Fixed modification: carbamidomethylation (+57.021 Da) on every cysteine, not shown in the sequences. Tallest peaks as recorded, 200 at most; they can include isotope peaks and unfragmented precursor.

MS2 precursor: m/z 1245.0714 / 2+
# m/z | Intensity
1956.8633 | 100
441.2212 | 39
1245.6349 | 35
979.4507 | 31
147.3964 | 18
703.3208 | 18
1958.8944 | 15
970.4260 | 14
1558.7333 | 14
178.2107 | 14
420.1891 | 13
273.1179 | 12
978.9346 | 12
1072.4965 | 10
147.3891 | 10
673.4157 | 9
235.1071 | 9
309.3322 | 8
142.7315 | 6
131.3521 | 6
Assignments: {"235.11": "b2", "273.12": "int(SGQ)", "420.19": "b4", "441.22": "y3", "703.32": "y5", "970.43": "y16-NH3^2", "978.93": "y16^2", "1072.50": "y8", "1558.73": "y12", "1956.86": "y16"}
Proposed sequence: FSGQLPEGDQETQQQIFDHER
Posterior probability: 0.90
Mods: none | Molecular formula: C106H157N31O39 | Calculated mass: 2488.1255 Da | Mass error: +1.1 ppm | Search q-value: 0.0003 | Protein match: Uncharacterized protein LOC113494126 isoform X1 (LOC113494126, A0A7E5VIJ3) | Observed mass: 2488.128 Da

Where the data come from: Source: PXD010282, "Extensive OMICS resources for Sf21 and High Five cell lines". Organisms in this study: Spodoptera frugiperda and Trichoplusia ni. Sample details: strain: High Five; material: cells; extract: tryptic peptides, high pH reversed-phase prefractionated; method: MaxQuant Andromeda peak list, HCD FTMS. The protein sample was treated with trypsin for digestion. Where isotope peaks gave a fragment's charge, it was converted to its singly charged m/z.